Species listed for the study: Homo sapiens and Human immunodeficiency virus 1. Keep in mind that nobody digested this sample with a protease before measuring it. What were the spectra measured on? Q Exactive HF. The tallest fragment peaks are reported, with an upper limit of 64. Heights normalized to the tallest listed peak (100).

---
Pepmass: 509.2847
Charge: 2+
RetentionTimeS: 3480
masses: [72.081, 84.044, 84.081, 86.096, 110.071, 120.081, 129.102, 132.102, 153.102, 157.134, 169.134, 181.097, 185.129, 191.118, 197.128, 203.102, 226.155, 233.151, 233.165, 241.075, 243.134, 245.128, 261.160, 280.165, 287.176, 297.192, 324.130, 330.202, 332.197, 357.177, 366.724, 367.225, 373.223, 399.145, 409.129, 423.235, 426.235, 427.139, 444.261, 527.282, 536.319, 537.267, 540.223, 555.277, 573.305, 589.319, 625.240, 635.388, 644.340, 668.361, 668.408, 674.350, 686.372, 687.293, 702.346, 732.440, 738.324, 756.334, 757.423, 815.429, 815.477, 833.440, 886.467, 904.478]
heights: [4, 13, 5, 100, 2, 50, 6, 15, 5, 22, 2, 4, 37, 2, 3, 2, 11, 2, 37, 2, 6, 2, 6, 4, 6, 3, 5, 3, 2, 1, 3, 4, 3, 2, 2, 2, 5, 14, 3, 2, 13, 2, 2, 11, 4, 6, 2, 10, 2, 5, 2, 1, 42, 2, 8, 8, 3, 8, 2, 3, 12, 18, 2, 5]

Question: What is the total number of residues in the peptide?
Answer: Residue count: 9.

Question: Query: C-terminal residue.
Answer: Leucine or isoleucine [L/I].

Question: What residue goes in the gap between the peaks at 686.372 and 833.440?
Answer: That is a gap of 147.068, so it matches phenylalanine (F) (residue mass 147.068).

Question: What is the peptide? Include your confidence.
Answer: IAFPKAEEL
Confidence in the match: near certain, 99%

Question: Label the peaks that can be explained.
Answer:
132.102 → y1
589.319 → y5
686.372 → y6
833.440 → y7
904.478 → y8
185.129 → b2
332.197 → b3
757.423 → b7
886.467 → b8
243.134 → y2-H2O
668.361 → y6-H2O
815.429 → y7-H2O
157.134 → a2
226.155 → internal PK
245.128 → internal FP
297.192 → internal PKA
373.223 → internal FPK
426.235 → internal PKAE
444.261 → internal AFPK
555.277 → internal PKAEE
84.044 → imm(E-H2O)
84.081 → imm(K-NH3)
86.096 → imm(L/I)
120.081 → imm(F)

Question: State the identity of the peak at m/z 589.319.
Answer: The peak at m/z 589.319 is assigned to y5, which represents the last 5 residues (KAEEL), charge 1+.